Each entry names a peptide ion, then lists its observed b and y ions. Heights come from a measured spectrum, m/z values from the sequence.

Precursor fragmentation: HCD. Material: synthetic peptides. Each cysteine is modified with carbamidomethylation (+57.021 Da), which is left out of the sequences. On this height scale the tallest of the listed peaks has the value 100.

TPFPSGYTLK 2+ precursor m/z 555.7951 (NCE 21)
147.113 4 y1
199.108 22 b2
260.197 2 y2
346.176 37 b3
383.211 7 y7^2+
456.745 100 y8^2+
505.271 36 y9^2+
668.361 7 y6
765.414 80 y7
851.393 2 b8
912.483 34 y8
964.477 3 b9

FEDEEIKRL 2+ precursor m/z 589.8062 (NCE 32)
277.118 28 b2
288.203 12 y2
329.716 1 y5^2+
392.145 14 b3
394.237 6 y6^2+
416.298 17 y3
451.751 24 y7^2+
516.272 20 y8^2+
521.188 4 b4
524.259 5 b8^2+
529.382 23 y4
650.230 4 b5
658.425 28 y5
787.467 30 y6
902.494 100 y7
1031.537 27 y8

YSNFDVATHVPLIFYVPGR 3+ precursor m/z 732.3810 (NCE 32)
175.119 5 y1
251.103 17 b2
329.193 37 y3
365.146 9 b3
428.262 22 y4
512.214 3 b4
518.230 5 b9^2+
531.311 5 y9^2+
567.764 3 b10^2+
591.325 41 y5
616.291 2 b11^2+
627.241 3 b5
649.374 2 y11^2+
672.833 1 b12^2+
699.898 2 y12^2+
726.309 2 b6
735.417 2 y13^2+
738.393 60 y6
784.951 3 y14^2+
842.464 7 y15^2+
851.477 24 y7
884.441 8 b15^2+
915.999 4 y16^2+
964.561 7 y8
973.020 7 y17^2+
1016.536 7 y18^2+
1035.453 7 b9
1061.614 100 y9
1134.521 10 b10
1160.683 11 y10
1297.742 6 y11
1344.658 5 b12
1398.789 3 y12
1457.742 2 b13
1469.826 2 y13

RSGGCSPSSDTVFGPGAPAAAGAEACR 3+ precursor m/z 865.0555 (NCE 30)
175.119 2 y1
406.187 5 y3
487.230 15 y10^2+
518.214 2 b5
535.229 3 y4
546.722 9 b11^2+
596.257 4 b12^2+
599.785 16 y13^2+
605.246 8 b6
606.266 3 y5
628.296 5 y14^2+
663.288 14 y6
669.791 2 b13^2+
698.302 3 b14^2+
701.830 2 y15^2+
734.325 11 y7
775.339 4 b16^2+
789.331 4 b8
805.362 13 y8
810.857 2 b17^2+
859.384 5 b18^2+
876.399 8 y9
973.452 100 y10
991.390 6 b10
1044.489 5 y11
1092.438 8 b11
1101.511 5 y12
1191.506 18 b12
1198.563 16 y13
1255.585 12 y14
1338.574 16 b13
1395.596 16 b14
1402.653 6 y15
1620.707 3 b17

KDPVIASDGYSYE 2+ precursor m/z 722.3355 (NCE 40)
148.060 93 y1
244.129 100 b2
311.124 80 y2
341.182 7 b3
398.156 5 y3
440.250 31 b4
553.334 37 b5
624.372 20 b6
711.404 8 b7
826.430 12 b8
883.452 21 b9
1046.515 5 b10
1133.547 6 b11